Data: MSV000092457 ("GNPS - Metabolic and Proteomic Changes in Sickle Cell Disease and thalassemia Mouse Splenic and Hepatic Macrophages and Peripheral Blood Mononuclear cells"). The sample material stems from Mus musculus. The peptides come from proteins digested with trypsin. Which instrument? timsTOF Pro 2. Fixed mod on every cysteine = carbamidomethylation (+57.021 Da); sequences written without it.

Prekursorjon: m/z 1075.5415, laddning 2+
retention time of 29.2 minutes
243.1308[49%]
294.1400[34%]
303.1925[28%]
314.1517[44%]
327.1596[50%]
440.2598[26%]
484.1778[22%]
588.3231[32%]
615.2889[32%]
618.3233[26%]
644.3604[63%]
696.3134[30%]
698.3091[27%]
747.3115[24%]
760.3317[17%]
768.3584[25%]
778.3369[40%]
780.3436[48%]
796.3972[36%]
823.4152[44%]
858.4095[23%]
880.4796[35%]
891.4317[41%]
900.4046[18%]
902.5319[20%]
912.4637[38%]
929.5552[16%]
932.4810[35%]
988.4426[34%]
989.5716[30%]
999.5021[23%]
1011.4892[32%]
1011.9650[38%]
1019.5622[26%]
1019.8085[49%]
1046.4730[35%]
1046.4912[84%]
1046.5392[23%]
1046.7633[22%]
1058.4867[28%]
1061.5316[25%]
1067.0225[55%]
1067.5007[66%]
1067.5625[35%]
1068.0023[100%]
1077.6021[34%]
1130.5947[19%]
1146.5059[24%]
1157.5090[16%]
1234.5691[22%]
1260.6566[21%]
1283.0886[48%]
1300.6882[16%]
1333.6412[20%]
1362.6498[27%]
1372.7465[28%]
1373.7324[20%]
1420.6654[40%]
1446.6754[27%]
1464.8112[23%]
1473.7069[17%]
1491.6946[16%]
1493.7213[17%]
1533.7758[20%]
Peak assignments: y6 = 644.3604; y12 = 1372.7465; b5 = 618.3233; b6 = 778.3369; b7 = 891.4317; b6-18 = 760.3317; b8-18 = 988.4426; parent-17^2 = 1067.0225
Candidate: DFELLCLDDTRKPVTEAK, 0.60
Precursor neutral mass: 2149.068 Da